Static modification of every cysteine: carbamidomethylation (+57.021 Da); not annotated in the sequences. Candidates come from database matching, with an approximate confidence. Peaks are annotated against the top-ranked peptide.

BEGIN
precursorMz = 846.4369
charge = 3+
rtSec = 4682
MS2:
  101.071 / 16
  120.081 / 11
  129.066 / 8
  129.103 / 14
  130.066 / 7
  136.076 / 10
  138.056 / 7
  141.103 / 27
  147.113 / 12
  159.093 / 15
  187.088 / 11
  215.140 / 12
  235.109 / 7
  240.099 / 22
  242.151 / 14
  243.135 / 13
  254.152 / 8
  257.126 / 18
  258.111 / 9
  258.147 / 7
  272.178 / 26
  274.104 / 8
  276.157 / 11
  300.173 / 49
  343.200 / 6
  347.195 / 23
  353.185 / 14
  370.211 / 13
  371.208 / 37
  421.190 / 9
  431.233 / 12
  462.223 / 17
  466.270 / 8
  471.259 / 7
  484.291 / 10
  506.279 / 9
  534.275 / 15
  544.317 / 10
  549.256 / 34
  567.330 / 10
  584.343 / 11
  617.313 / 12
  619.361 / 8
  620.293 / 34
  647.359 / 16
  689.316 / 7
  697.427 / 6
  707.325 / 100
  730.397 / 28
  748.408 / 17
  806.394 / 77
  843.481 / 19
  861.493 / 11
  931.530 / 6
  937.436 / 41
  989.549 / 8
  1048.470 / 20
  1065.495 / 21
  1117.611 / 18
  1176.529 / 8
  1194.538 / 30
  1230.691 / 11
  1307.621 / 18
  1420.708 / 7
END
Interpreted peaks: immonium Q 101.071, y1-H2O 129.103, immonium Y 136.076, y1 147.113, immonium W 159.093, internal-LT 215.140, internal-AY 235.109, internal-EQ-H2O 240.099, internal-IQ 242.151, internal-LE 243.135, internal-QQ 257.126, internal-EQ 258.111, y2-H2O 258.147, a2 272.178, internal-ASD 274.104, y2 276.157, b2 300.173, internal-TIQ 343.200, y3 347.195, internal-IQQ 370.211, b3 371.208, internal-WAY 421.190, y4 462.223, internal-TIQQ 471.259, a4 506.279, b4 534.275, y5 549.256, a5 619.361, y6 620.293, b5 647.359, y7-H2O 689.316, y7 707.325, b6-H2O 730.397, b6 748.408, y8 806.394, b7-H2O 843.481, b7 861.493, y9 937.436, b8 989.549, y10-NH3 1048.470, y10 1065.495, b9 1117.611, y11-H2O 1176.529, y11 1194.538, b10 1230.691, y12 1307.621, y13 1420.708
Shortlist:
* LWAYLTIQQLLEQMVSASDAEK, probability 0.99
Modifications: none | Calculated mass: 2536.2883 Da | Error: +0.2 ppm | Intensity explained: 84% | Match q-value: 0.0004 | Source protein: Inter-alpha-trypsin inhibitor heavy chain H4 isoform X1 (ITIH4, A0A6J2C4Q0) | Neutral mass: 2536.289 Da

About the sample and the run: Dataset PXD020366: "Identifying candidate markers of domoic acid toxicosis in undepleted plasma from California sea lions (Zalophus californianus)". Sampled organism(s): Zalophus californianus. Recorded for this sample: material: plasma, undepleted. The peptides come from proteins digested with trypsin. Spectra from Orbitrap Fusion Lumos.